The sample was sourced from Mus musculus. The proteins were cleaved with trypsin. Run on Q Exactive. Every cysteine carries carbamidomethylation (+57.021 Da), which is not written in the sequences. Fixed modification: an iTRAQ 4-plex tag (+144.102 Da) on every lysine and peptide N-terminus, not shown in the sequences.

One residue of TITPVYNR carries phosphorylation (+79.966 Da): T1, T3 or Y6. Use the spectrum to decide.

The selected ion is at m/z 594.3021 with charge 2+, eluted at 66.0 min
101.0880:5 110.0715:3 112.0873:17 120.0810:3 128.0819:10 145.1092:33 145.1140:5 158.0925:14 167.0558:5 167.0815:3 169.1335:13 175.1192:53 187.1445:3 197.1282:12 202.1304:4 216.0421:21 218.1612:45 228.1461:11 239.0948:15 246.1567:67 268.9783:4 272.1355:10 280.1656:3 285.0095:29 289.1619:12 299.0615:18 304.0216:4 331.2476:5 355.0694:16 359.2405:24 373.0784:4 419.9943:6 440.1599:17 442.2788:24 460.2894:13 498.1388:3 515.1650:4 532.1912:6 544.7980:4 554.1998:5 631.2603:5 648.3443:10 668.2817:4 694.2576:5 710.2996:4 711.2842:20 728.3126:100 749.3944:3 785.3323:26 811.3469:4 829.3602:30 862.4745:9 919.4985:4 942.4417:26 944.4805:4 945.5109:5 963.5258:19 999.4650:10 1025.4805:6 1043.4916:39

The modification resides on Y6; written in full, TITPVY(+79.97)NR. Y6 fits b3 at 460.2894, y3 at 532.1912 and y5 at 728.3126; the alternative, T3, fails to. Judged by b1 at 246.1567, y5 at 728.3126 and y6 at 829.3602, the fit is to Y6 and not to T1.

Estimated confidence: 99%
Marked peaks: 112.0873 = imm R-NH3, 145.1092 = intact tag, 158.0925 = y1-NH3, 169.1335 = int PV-CO, 175.1192 = y1, 197.1282 = int PV, 216.0421 = imm Y(ph), 218.1612 = a1, 246.1567 = b1, 272.1355 = y2-NH3, 289.1619 = y2, 331.2476 = a2, 359.2405 = b2, 440.1599 = int PVY(+79.97), 442.2788 = b3-H2O, 460.2894 = b3, 515.1650 = y3-NH3, 532.1912 = y3, 554.1998 = int PVY(+79.97)N, 631.2603 = y4, 711.2842 = y5-NH3, 728.3126 = y5, 811.3469 = y6-H2O, 829.3602 = y6, 942.4417 = y7